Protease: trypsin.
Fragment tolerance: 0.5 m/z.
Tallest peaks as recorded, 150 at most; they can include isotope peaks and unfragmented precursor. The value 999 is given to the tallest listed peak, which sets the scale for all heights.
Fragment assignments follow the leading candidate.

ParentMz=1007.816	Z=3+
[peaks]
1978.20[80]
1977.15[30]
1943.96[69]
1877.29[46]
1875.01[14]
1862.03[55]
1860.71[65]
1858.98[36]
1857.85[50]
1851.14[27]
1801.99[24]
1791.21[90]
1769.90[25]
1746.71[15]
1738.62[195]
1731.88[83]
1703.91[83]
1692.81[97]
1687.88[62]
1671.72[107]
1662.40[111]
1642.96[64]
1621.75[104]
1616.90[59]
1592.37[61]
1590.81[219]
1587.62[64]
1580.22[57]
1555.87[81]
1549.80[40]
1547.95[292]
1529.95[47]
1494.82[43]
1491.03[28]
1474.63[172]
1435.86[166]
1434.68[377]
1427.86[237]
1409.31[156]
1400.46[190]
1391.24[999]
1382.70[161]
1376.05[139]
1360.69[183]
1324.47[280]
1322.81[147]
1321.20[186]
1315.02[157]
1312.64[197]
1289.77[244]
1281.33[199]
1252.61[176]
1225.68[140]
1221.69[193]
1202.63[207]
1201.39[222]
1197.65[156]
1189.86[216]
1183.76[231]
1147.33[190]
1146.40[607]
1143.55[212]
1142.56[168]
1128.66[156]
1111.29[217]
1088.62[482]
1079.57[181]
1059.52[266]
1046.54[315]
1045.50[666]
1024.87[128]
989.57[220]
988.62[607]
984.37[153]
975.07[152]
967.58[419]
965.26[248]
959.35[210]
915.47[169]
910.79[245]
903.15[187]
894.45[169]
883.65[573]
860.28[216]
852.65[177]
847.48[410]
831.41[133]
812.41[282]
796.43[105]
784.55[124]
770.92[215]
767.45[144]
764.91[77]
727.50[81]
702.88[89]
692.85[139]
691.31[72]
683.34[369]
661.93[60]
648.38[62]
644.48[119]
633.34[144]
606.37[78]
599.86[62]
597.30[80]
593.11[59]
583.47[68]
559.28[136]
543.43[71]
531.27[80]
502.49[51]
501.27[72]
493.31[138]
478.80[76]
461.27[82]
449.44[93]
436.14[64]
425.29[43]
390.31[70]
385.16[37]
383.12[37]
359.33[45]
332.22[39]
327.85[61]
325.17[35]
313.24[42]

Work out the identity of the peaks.
b6-H2O+ 501.27
y4+ 543.43
b7+ 606.37
y5+ 644.48
y6-H2O+ 727.50
b16++ 831.41
b9+ 847.48
y7+ 860.28
y17++ 967.58
y8+ 988.62
y8+ M+1 989.57
y9+ 1045.50
y9+ M+1 1046.54
b11+ 1088.62
y10-H2O+ 1128.66
y10+ 1146.40
y10+ M+1 1147.33
b12-H2O+ 1183.76
b23++ 1189.86
y22++ 1252.61
b13-NH3+ 1312.64
y24++ 1324.47
y12+ 1360.69
y13+ 1474.63
b15+ 1547.95
y14+ 1621.75
y15+ 1692.81
b19+ 1977.15

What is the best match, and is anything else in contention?
SVMGSGSLQQIIQAFNDVTGQDTTDWSK[Label:13C(6)15N(2)] (confidence 0.99)

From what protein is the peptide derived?
Haloacid dehalogenase-like hydrolase (NWMN_0517, A0A0H3K6G3), residues 57 to 84.